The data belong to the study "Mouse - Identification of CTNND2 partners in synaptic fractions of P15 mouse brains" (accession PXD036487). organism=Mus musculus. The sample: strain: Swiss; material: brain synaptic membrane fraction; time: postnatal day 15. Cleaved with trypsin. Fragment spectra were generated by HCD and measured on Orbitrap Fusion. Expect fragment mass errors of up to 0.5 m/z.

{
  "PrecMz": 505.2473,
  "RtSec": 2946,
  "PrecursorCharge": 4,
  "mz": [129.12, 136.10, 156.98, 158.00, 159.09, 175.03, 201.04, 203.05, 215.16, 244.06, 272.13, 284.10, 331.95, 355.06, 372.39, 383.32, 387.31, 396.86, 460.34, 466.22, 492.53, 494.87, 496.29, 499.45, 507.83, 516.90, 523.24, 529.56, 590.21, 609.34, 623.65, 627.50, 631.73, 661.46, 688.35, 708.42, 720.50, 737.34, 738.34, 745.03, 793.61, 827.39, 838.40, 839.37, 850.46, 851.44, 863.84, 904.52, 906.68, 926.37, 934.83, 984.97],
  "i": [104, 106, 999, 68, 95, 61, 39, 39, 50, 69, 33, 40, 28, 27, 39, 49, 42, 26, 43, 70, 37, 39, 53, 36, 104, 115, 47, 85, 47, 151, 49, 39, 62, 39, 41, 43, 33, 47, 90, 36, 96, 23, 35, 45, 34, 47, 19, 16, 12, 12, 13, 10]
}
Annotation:
175.03,y(1) +R
609.34,y(4) +WTF
738.34,y(5) +E
839.37,y(6) +T
466.22,b(8)²⁺
516.90,b(9)²⁺ +T
590.21,b(10)²⁺ +F
507.83,b(9)-H2O²⁺
129.12,a(1)
156.98,b(2)²⁺ or y(1)-H2O
159.09,Imm-W
Candidate peptides: {"RRSETTAETFTEWTFR": "99%"}
Mods: none
Formula: C88H132N26O29
Precursor mass error: -2.6 ppm
Matched intensity: 53%
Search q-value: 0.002
Organism: Mus musculus
Observed mass: 2016.960 Da
Order not shown by the fragments: R1-E8, W13-F15